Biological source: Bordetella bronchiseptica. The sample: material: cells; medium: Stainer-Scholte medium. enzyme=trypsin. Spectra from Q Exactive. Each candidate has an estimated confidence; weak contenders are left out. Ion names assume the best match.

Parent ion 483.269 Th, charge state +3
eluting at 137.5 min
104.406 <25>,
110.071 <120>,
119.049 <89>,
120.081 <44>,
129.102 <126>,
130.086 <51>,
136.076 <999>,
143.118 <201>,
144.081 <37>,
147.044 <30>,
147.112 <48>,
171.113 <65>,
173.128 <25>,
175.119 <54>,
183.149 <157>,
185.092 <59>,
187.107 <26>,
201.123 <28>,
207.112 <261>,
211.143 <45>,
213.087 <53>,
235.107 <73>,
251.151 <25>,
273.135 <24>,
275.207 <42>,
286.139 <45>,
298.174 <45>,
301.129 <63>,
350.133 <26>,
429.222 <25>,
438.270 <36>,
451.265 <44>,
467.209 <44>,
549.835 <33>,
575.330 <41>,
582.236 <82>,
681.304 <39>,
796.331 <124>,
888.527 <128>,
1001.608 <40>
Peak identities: 147.112 [y1]; 275.207 [y2]; 438.270 [y3]; 575.330 [y4]; 888.527 [y7]; 1001.608 [y8]; 549.835 [y9^2]; 235.107 [b2]; 350.133 [b3]; 129.102 [y1-H2O]; 130.086 [y1-NH3]; 207.112 [a2]; 173.128 [int(LS-CO)]; 183.149 [int(PL-CO)]; 185.092 [int(DP-CO)]; 201.123 [int(LS)]; 211.143 [int(PL)]; 213.087 [int(DP)]; 251.151 [int(IH)]; 273.135 [int(HY-CO)]; 298.174 [int(PLS)]; 301.129 [int(HY)]; 429.222 [int(HYK)]; 451.265 [int(SLIH)]; 110.071 [H immonium]; 136.076 [Y immonium]
ID: YADPLSLIHYKK, probability 0.99
PTMs: none | Theoretical neutral mass: 1446.7871 Da | Share of listed intensity explained: 74% | Backbone bonds with an ion: 8 of 11 | Protein: Large ribosomal subunit protein uL4 (rplD, Q7WRC4) | Precursor neutral mass: 1446.785 Da